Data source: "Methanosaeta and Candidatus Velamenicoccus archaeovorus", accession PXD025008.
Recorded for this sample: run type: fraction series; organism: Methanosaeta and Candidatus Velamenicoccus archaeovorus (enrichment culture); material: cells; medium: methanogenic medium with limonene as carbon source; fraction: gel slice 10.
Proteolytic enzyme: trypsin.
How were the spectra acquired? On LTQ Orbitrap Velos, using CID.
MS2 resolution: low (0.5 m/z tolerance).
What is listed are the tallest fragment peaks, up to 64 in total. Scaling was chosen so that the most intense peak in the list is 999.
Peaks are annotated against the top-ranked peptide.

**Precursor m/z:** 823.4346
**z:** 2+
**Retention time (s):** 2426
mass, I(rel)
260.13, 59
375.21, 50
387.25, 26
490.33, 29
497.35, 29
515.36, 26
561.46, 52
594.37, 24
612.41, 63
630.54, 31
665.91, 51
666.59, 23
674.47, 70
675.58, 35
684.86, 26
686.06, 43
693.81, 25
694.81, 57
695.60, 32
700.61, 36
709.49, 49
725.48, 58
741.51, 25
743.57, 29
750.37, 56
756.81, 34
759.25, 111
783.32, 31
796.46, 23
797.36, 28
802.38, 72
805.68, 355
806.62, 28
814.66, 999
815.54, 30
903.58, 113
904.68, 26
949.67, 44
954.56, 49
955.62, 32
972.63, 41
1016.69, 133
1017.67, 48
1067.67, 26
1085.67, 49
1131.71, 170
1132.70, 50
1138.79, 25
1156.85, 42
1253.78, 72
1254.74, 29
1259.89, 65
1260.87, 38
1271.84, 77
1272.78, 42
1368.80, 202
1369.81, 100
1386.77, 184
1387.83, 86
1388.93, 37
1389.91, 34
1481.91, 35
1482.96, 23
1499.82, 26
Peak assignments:
260.13,y2 +IK
375.21,y3 +D
490.33,y4 +D
561.46,y5 +A
674.47,y6 +L
802.38,y7 +Q
903.58,y8 +T
1016.69,y9 +L
1131.71,y10 +D
1259.89,y11 +K
759.25,y13²⁺ +KE
387.25,b3 +EKE
515.36,b4 +K
743.57,b6 +DL
972.63,b8 +TQ
1085.67,b9 +L
1156.85,b10 +A
1271.84,b11 +D
1386.77,b12 +D
497.35,b4-H2O
612.41,b5-H2O
725.48,b6-H2O
954.56,b8-H2O
1067.67,b9-H2O
1138.79,b10-H2O
1253.78,b11-H2O
1368.80,b12-H2O
1481.91,b13-H2O
814.66,precursor-H2O²⁺
675.58,y6 isotope
904.68,y8 isotope
1017.67,y9 isotope
1132.70,y10 isotope
1260.87,y11 isotope
1272.78,b11 isotope
1387.83,b12 isotope
Peptide: EKEKDLTQLADDIK
Reliability: 99%
Competing matches: none
Modified residues: none
Formula: C70H120N18O27
Calculated monoisotopic mass: 1644.8570 Da
Precursor mass error: -1.4 ppm
Share of listed intensity explained: 71%
Backbone bonds with an ion: 11 of 13
Precursor neutral mass: 1644.855 Da
Stretches of unproven order: K2-E3, I13-K14